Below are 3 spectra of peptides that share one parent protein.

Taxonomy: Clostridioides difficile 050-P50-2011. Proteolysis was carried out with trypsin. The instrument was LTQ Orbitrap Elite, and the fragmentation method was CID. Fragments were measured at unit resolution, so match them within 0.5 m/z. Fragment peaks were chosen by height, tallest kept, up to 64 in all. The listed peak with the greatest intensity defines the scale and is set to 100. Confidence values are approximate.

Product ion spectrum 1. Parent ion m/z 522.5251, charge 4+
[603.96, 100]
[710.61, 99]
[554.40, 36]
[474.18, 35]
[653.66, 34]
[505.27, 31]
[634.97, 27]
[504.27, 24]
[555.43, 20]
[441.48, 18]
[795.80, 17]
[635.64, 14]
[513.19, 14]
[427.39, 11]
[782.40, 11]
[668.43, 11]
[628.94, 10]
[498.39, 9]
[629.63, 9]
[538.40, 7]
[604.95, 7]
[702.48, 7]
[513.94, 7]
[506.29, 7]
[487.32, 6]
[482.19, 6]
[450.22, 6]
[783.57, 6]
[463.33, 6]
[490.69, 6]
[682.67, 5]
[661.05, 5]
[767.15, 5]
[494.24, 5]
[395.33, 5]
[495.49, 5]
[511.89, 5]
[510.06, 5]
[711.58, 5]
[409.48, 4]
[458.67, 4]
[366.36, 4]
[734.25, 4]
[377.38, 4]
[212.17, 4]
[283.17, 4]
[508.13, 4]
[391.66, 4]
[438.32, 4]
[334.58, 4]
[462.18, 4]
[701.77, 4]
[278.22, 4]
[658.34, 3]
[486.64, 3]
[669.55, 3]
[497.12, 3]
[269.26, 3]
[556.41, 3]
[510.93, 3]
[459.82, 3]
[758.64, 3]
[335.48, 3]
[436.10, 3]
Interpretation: AIQNAGINVVNLLM(+15.99)DDDKK, 0.99
Peak assignments:
* 427.39 = b(4)
* 441.48 = b(9)++
* 474.18 = y(12)+++
* 498.39 = b(5)
* 505.27 = y(4)
* 506.29 = y(4) iso1
* 554.40 = y(9)++
* 603.96 = y(10)++
* 653.66 = y(11)++
* 668.43 = b(7)
* 669.55 = b(7) iso1
* 710.61 = y(12)++
* 782.40 = b(8)
* 783.57 = b(8) iso1
* 795.80 = y(14)++

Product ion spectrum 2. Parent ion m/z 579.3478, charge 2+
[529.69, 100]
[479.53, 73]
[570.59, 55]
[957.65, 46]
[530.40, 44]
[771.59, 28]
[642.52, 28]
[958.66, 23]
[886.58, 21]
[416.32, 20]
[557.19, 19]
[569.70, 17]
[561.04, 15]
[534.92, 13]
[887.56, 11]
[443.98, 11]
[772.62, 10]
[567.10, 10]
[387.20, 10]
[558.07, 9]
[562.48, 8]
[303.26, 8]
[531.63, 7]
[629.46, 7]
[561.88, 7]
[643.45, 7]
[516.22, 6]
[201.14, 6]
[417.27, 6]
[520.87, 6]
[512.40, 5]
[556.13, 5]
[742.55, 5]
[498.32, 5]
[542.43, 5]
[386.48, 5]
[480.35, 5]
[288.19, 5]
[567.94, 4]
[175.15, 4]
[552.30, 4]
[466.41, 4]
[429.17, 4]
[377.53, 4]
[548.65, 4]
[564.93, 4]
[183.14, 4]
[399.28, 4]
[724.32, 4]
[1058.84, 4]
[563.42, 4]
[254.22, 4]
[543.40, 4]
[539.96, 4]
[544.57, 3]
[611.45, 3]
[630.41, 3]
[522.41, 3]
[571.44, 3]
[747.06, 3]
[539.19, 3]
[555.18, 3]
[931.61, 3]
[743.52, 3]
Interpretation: VTADEIIIKR, 0.99
Peak assignments:
* 175.15 = y(1)
* 183.14 = b(2)-H2O
* 201.14 = b(2)
* 254.22 = b(3)-H2O
* 303.26 = y(2)
* 387.20 = b(4)
* 399.28 = y(3)-NH3
* 416.32 = y(3)
* 417.27 = y(3) iso1
* 443.98 = y(7)++
* 479.53 = y(8)++
* 498.32 = b(5)-H2O
* 512.40 = y(4)-NH3
* 516.22 = b(5)
* 529.69 = y(9)++
* 570.59 = precursor-H2O++
* 629.46 = b(6)
* 630.41 = b(6) iso1
* 642.52 = y(5)
* 643.45 = y(5) iso1
* 742.55 = b(7)
* 743.52 = b(7) iso1
* 771.59 = y(6)
* 772.62 = y(6) iso1
* 886.58 = y(7)
* 887.56 = y(7) iso1
* 957.65 = y(8)
* 958.66 = y(8) iso1

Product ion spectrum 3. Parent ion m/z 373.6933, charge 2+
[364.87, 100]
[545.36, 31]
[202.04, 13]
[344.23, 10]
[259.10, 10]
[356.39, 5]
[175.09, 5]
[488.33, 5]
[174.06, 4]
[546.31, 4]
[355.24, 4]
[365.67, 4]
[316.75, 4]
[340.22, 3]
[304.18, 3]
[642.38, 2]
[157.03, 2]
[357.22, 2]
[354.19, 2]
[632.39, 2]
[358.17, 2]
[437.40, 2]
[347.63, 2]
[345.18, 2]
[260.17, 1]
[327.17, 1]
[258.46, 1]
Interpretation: NSGIAER, 0.99
Peak assignments:
* 157.03 = y(1)-H2O
* 174.06 = a(2)
* 175.09 = y(1)
* 202.04 = b(2)
* 259.10 = b(3)
* 304.18 = y(2)
* 316.75 = y(6)++
* 344.23 = a(4)
* 354.19 = b(4)-H2O
* 355.24 = b(4)-NH3
* 364.87 = precursor-H2O++
* 488.33 = y(4)
* 545.36 = y(5)
* 546.31 = y(5) iso1

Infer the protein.
DNA-directed RNA polymerase subunit beta (rpoB, Q18CF1).

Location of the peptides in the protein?
AIQNAGINVVNLLMDDDKK (316-334), NSGIAER (699-705), VTADEIIIKR (706-715).

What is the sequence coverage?
Residue count: 36 covered of 1238 total (3%).